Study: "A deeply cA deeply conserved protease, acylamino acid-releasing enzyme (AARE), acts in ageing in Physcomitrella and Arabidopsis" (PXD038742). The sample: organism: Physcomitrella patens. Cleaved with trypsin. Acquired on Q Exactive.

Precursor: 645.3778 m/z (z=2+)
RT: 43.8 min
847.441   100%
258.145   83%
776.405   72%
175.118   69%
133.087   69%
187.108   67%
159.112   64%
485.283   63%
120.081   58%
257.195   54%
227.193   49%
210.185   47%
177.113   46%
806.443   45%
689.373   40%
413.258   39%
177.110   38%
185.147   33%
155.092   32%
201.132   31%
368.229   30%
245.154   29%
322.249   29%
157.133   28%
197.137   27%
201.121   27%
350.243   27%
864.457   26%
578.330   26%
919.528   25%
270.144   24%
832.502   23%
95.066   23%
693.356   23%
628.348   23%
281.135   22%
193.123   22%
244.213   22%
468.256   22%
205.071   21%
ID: SVALLLDVGFQK
Estimated probability: 0.99
Modifications: none
Molecular formula: C60H100N14O17
Error: +1.5 ppm
Explained intensity: 24%
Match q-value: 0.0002
Neutral mass: 1288.741 Da
Matched peaks:
847.441   100% = n/a
258.145   83% = b3
776.405   72% = n/a
175.118   69% = n/a
133.087   69% = n/a
187.108   67% = b2
159.112   64% = a2
485.283   63% = n/a
120.081   58% = Imm-F
257.195   54% = n/a
227.193   49% = n/a
210.185   47% = n/a
177.113   46% = n/a
806.443   45% = y7
689.373   40% = n/a
413.258   39% = n/a
177.110   38% = n/a
185.147   33% = n/a
155.092   32% = n/a
201.132   31% = n/a
368.229   30% = n/a
245.154   29% = n/a
322.249   29% = n/a
157.133   28% = n/a
197.137   27% = n/a
201.121   27% = n/a
350.243   27% = n/a
864.457   26% = n/a
578.330   26% = y5
919.528   25% = y8
270.144   24% = n/a
832.502   23% = n/a
95.066   23% = n/a
693.356   23% = y6
628.348   23% = n/a
281.135   22% = n/a
193.123   22% = n/a
244.213   22% = n/a
468.256   22% = n/a
205.071   21% = n/a